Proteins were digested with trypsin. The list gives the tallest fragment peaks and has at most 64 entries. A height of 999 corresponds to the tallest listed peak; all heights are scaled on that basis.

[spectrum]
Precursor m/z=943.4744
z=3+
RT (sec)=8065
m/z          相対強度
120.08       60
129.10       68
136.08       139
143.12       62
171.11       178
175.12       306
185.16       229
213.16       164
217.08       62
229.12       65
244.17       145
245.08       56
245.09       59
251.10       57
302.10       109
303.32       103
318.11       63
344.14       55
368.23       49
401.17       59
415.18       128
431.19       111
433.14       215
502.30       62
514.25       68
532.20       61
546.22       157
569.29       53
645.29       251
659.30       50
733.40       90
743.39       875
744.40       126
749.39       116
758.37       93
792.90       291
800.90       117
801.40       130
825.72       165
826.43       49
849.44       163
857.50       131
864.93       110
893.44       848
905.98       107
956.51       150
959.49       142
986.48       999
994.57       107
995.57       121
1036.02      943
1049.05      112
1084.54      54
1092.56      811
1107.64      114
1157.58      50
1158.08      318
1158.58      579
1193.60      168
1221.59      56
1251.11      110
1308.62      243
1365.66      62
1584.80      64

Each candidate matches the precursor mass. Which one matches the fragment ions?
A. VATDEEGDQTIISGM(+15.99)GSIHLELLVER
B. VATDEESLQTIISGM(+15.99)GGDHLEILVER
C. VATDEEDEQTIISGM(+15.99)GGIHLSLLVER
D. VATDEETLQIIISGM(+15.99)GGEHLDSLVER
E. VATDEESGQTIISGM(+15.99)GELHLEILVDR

The answer is E. Compare the matched b and y ions: 4 for A, 5 for B, 4 for C, 5 for D and 15 for E.

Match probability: 99%
Assigned peaks:
  1092.56 y20++
  175.12 y1
  792.90 y14++
  171.11 b2
  849.44 y15++
  956.51 y17++
  244.17 a3
  857.50 y7
  995.57 y8 13C
  749.39 y13++
  1107.64 y9
  1049.05 y19++
  905.98 y16++
  994.57 y8
  1584.80 y14
  502.30 y4
  143.12 a2
  1221.59 y22++